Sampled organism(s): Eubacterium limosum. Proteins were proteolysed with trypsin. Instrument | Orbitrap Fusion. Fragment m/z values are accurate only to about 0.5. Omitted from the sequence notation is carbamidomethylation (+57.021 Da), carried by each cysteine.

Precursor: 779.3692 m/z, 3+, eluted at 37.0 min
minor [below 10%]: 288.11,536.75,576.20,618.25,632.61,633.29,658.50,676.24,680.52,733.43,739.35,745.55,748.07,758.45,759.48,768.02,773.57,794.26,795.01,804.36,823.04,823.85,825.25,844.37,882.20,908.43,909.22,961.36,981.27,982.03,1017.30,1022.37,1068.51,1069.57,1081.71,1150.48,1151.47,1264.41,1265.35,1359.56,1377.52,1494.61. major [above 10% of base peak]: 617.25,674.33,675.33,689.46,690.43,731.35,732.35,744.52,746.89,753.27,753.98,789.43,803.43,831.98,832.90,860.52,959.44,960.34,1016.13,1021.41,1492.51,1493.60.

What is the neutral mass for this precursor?
2335.086 Da, i.e. (m/z − 1.00728) × 3.

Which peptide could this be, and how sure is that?
EGVAFEDCIENIDIGGPTMLR 99%

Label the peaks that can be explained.
y2 288.11; y10(2+) 536.75; b10(2+) 576.20; y5 617.25; y5 iso1 618.25; b6 633.29; y12(2+) 658.50; y6 674.33; y6 iso1 675.33; b12(2+) 689.46; y7 731.35; y7 iso1 732.35; b13(2+) 746.89; b14(2+) 803.43; b15-18(2+) 823.04; b15(2+) 831.98; y8 844.37; b16(2+) 860.52; y9 959.44; y9 iso1 960.34; b19-18(2+) 1016.13; b9 1021.41; b9 iso1 1022.37; b20(2+) 1081.71; b10 1150.48; b11 1264.41; b12-18 1359.56; b12 1377.52; b13 1492.51; b13 iso1 1493.60

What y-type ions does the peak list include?
y2, y5, y6, y7, y8, y9, y10 and y12.

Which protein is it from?
Bifunctional purine biosynthesis protein PurH (purH, A0AAC9W3A8), residues 110 to 130 (shared; other genes: 1).

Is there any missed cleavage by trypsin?
None were missed.

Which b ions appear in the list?
b6, b9, b10, b11, b12, b13, b14, b15, b16 and b20.